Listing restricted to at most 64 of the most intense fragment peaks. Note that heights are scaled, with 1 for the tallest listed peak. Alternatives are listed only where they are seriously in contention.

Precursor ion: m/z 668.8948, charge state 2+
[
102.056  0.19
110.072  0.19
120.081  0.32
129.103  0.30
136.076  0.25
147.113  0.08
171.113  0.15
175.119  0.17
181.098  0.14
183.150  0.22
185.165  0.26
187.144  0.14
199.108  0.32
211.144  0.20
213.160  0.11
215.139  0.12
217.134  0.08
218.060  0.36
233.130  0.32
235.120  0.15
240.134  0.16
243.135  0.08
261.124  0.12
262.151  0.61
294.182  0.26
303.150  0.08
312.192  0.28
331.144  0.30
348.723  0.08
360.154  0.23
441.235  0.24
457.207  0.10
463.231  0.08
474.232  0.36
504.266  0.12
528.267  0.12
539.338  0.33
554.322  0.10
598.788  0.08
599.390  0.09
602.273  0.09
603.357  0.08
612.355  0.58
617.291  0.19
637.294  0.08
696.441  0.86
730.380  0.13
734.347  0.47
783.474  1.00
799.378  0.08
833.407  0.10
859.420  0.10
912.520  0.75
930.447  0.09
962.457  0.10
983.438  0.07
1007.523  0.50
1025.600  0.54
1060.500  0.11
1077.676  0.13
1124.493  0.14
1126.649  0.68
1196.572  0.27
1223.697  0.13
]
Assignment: IPTLESPPTLIR (near certain)
Theoretical neutral mass: 1335.7762 Da | Matched intensity: 43% | Backbone bonds with an ion: 8 of 11 | Residues whose order the peaks leave open: P8-I11
Fragment matches: 102.056 is Imm-E | 175.119 is y1 | 183.150 is a2 | 211.144 is b2 | 294.182 is b3-H2O | 312.192 is b3 | 348.723 is y6 2+ | 441.235 is internal PTLE | 528.267 is internal PTLES | 554.322 is b5 | 599.390 is y5 | 612.355 is y11 2+ | 696.441 is y6 | 783.474 is y7 | 912.520 is y8 | 1025.600 is y9 | 1126.649 is y10 | 1223.697 is y11
Another precursor seems to contribute: KEPFDLEAFYTHPHEVPYPDSR, 4+, precursor 669.32. Ions: 262.151 is y2 | 474.232 is y4 | 617.291 is b5 | 637.294 is y5 | 730.380 is b6 | 734.347 is y6 | 859.420 is b7 | 962.457 is y8 | 1196.572 is y10

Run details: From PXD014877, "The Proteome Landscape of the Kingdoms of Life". The sample: organism: Gallus gallus; fraction: high-pH fraction 7. The digestion used trypsin. Recorded with HCD fragmentation (instrument: Q Exactive).